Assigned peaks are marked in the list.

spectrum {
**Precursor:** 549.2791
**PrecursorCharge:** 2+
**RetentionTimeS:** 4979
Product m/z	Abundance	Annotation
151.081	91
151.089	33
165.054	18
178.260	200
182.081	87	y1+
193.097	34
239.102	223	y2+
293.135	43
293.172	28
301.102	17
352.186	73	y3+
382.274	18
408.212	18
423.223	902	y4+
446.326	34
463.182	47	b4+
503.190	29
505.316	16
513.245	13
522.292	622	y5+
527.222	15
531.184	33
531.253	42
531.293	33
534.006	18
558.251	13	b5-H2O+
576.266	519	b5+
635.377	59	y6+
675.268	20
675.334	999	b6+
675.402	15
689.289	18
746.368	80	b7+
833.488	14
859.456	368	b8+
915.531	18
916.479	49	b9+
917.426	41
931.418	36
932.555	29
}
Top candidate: AFDEIVALGY
Chance of being right: 99%
PTMs: none
Formula: C52H76N10O16
Theoretical neutral mass: 1096.5441 Da
Precursor mass error: -0.4 ppm
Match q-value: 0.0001
Taxon: Homo sapiens
Measured neutral mass: 1096.544 Da
Stretches of unproven order: A1-E4

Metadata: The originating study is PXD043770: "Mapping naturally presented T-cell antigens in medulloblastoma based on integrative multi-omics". Sampled organism(s): Homo sapiens. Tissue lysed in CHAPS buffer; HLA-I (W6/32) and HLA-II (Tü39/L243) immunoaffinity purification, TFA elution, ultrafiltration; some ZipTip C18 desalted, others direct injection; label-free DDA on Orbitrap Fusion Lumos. The sample: material: brain tumor tissue; clinical group: medulloblastoma; extract: HLA class I immunoprecipitation (W6/32). The peptides were measured without protease digestion. Mass spectrometer: Orbitrap Fusion Lumos. Fragmentation method: CID.